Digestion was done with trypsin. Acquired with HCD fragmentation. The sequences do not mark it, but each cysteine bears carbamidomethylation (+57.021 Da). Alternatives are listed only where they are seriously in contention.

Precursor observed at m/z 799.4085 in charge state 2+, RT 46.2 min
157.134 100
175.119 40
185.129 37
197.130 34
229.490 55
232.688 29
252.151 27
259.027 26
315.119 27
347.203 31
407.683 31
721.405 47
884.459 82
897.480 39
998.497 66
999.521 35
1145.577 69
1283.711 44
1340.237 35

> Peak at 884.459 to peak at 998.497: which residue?
That is a gap of 114.038, so it matches asparagine (N) (residue mass 114.043).

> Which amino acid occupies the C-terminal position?
Arginine, R.

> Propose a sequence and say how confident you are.
[Gln->pyro-Glu]-QIDLFNYNFITAR - 0.99

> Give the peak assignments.
175.12: y1
197.13: a2
347.20: y3
721.41: y6
884.46: y7
998.50: y8
1145.58: y9

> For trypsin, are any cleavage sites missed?
Missed sites: 0.

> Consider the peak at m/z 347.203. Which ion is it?
mz=347.203; ion=y3; description=the last 3 residues (TAR), charge 1+

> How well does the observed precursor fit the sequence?
The calculated m/z equals 799.4041; accordingly, the error equals +5.5 ppm.

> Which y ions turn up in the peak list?
y1, y3, y6, y7, y8 and y9.